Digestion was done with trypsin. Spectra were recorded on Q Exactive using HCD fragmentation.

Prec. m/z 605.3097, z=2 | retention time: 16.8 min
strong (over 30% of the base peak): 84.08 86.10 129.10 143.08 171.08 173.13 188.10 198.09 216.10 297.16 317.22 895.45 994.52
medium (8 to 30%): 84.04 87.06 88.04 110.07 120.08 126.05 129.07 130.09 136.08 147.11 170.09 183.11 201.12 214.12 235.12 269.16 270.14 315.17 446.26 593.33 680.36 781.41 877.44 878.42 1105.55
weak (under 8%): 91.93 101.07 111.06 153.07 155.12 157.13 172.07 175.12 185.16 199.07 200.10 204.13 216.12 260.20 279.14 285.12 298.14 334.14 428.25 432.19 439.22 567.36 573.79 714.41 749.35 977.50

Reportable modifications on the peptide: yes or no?
The answer is no.

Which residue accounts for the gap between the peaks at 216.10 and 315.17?
Delta = 99.07; match: valine (V) (residue mass 99.07).

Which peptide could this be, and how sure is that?
NTVNTSFEGLK
Reliability: high, 99%

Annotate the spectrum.
84.04 (immonium E-H2O), 84.08 (immonium K-NH3), 86.10 (immonium L/I), 87.06 (a1), 120.08 (immonium F), 129.10 (y1-H2O), 130.09 (y1-NH3), 147.11 (y1), 173.13 (TV-CO internal), 183.11 (TV-H2O internal), 188.10 (a2), 198.09 (b2-H2O), 199.07 (b2-NH3), 201.12 (TV internal), 214.12 (VN internal), 216.10 (b2), 260.20 (y2), 297.16 (b3-H2O), 298.14 (b3-NH3), 315.17 (b3), 317.22 (y3), 334.14 (FEG internal), 428.25 (y4-H2O), 439.22 (y8-H2O++), 446.26 (y4), 593.33 (y5), 680.36 (y6), 781.41 (y7), 877.44 (y8-H2O), 878.42 (y8-NH3), 895.45 (y8), 994.52 (y9)

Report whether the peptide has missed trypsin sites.
It has none.

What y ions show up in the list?
y1, y2, y3, y4, y5, y6, y7, y8 and y9.

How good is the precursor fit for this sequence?
With a calculated m/z of 605.3091, the error comes to +0.9 ppm.